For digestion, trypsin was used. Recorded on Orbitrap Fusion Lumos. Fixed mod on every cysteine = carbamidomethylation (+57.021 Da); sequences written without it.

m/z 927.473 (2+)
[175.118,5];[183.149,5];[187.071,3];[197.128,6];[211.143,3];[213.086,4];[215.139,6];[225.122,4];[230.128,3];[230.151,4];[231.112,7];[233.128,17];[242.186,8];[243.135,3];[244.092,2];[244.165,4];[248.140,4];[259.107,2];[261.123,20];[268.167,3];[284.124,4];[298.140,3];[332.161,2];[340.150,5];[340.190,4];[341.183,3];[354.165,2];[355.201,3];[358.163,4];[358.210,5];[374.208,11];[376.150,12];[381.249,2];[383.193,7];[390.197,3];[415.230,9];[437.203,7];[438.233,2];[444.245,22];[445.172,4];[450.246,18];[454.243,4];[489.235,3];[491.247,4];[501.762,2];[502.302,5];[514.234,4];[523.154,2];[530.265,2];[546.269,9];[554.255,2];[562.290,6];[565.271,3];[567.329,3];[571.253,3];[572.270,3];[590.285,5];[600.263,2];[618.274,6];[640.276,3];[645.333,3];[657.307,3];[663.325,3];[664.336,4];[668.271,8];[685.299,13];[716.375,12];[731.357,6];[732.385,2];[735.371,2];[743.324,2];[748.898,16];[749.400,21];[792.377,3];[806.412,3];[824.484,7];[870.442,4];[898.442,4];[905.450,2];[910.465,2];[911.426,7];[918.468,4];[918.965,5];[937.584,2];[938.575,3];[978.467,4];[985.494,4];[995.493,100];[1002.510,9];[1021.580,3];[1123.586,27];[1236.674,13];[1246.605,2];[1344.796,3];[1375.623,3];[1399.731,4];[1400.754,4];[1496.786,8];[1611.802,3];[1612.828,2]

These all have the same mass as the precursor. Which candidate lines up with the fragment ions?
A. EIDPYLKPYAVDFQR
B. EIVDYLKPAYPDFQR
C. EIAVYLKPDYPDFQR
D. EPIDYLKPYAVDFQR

Which one? A, EIDPYLKPYAVDFQR. For the b and y ions, the match counts are 20 for A, 7 for B, 7 for C and 15 for D.

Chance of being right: 99%
What each peak is:
| m/z | ion |
|---|---|
| 175.118 | y1 +R |
| 450.246 | y3 +FQ |
| 565.271 | y4 +D |
| 664.336 | y5 +V |
| 735.371 | y6 +A |
| 898.442 | y7 +Y |
| 995.493 | y8 +P |
| 1123.586 | y9 +K |
| 562.290 | y9 2+ |
| 1236.674 | y10 +L |
| 1399.731 | y11 +Y |
| 1496.786 | y12 +P |
| 748.898 | y12 2+ |
| 1611.802 | y13 +D |
| 806.412 | y13 2+ |
| 243.135 | b2 +EI |
| 358.163 | b3 +D |
| 618.274 | b5 +PY |
| 731.357 | b6 +L |
| 645.333 | b11 2+ |
| 978.467 | y8-NH3 |
| 225.122 | b2-H2O |
| 340.150 | b3-H2O |
| 437.203 | b4-H2O |
| 600.263 | b5-H2O |
| 215.139 | a2 |
| 918.468 | p-H2O 2+ |
| 918.965 | p-NH3 2+ |
| 213.086 | internal DP |
| 233.128 | internal PY-CO |
| 242.186 | internal LK |
| 261.123 | internal PY |
| 332.161 | internal PYA |
| 374.208 | internal PYL |
| 376.150 | internal DPY |
| 489.235 | internal IDPY |
| 502.302 | internal PYLK |
| 749.400 | y12 2+ isotope |